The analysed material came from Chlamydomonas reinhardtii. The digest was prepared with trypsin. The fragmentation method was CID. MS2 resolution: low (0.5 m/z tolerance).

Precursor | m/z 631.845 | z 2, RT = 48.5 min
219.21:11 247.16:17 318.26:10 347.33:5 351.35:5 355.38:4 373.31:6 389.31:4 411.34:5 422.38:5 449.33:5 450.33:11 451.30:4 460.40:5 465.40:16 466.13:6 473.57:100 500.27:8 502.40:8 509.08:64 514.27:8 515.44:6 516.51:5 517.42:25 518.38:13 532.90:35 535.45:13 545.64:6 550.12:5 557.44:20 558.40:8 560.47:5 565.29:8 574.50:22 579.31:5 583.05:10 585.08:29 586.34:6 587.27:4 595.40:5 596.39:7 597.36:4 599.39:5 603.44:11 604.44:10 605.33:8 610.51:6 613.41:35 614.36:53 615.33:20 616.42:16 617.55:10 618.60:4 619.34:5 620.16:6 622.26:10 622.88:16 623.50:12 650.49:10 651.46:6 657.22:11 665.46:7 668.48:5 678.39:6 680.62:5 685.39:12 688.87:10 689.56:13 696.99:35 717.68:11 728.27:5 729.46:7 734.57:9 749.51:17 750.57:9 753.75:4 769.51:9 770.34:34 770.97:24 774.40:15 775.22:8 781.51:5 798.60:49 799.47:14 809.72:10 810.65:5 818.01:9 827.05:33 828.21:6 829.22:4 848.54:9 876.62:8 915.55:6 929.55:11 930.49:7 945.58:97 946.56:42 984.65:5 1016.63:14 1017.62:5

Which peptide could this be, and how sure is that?
DMAPVVDFLKK [very strong, 99%]

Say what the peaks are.
219.21 -> a2, 247.16 -> b2, 318.26 -> b3, 473.57 -> y8^2, 509.08 -> y9^2, 514.27 -> b5, 517.42 -> y4-H2O, 535.45 -> y4, 574.50 -> y10^2, 595.40 -> b6-H2O, 613.41 -> b6, 622.88 -> precursor-H2O^2, 650.49 -> y5, 651.46 -> y5+i, 749.51 -> y6, 750.57 -> y6+i, 848.54 -> y7, 945.58 -> y8, 946.56 -> y8+i, 1016.63 -> y9, 1017.62 -> y9+i

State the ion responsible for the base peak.
The signal at m/z 473.57 corresponds to y8^2, namely the last 8 residues (PVVDFLKK), charge 2+.

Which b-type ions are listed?
b2, b3, b5 and b6.